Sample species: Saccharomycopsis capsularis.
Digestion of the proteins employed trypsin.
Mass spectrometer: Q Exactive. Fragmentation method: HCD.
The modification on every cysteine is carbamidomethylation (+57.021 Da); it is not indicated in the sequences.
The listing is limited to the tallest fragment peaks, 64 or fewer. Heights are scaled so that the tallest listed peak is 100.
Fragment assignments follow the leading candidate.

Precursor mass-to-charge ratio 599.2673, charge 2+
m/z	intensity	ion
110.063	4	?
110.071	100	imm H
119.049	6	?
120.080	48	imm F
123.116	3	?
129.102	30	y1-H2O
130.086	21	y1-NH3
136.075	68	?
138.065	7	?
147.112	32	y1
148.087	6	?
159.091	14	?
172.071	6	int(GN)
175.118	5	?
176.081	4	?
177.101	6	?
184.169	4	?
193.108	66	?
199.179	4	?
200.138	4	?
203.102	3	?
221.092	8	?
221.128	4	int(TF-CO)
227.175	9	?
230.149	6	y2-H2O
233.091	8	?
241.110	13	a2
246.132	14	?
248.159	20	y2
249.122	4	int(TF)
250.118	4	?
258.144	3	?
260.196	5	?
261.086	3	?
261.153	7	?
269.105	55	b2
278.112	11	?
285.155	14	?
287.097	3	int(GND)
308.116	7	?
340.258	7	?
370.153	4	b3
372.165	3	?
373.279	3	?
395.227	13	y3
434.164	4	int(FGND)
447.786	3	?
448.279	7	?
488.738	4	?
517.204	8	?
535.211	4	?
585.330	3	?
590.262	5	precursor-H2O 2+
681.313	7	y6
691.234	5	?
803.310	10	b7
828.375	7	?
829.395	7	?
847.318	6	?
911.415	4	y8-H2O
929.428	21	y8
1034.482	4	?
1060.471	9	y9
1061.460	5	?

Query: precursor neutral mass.
Mass (neutral) 1196.520 Da, computed as (m/z − 1.00728) × 2.

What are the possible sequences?
1) HMTFGNDFTK	0.99